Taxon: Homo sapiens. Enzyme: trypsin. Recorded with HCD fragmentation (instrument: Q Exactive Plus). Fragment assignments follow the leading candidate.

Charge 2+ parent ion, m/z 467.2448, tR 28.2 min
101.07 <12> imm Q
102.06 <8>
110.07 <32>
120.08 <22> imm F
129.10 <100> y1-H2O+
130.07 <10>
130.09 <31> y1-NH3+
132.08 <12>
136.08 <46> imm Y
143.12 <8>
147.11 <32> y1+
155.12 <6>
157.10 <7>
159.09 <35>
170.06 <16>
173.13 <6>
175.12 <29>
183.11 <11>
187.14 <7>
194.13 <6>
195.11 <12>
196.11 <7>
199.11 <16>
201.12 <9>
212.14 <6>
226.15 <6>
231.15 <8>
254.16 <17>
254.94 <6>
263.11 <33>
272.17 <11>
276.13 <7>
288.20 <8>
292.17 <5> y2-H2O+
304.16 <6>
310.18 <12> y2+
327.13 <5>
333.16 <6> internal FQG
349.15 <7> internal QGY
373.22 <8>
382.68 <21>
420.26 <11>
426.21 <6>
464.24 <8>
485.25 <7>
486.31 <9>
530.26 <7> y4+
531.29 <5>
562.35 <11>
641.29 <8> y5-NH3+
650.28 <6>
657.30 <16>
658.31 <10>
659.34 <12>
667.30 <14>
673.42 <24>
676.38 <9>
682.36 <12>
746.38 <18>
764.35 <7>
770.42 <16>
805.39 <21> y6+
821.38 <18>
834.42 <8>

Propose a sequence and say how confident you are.
1. KFQGYYK - 98%

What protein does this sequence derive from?
Alpha-1,3-mannosyl-glycoprotein 2-beta-N-acetylglucosaminyltransferase (MGAT1, P26572), residues 178 to 184.

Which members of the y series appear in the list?
y1, y2, y4 and y6.

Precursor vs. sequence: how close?
Error in ppm: -0.6 (calculated m/z 467.2451).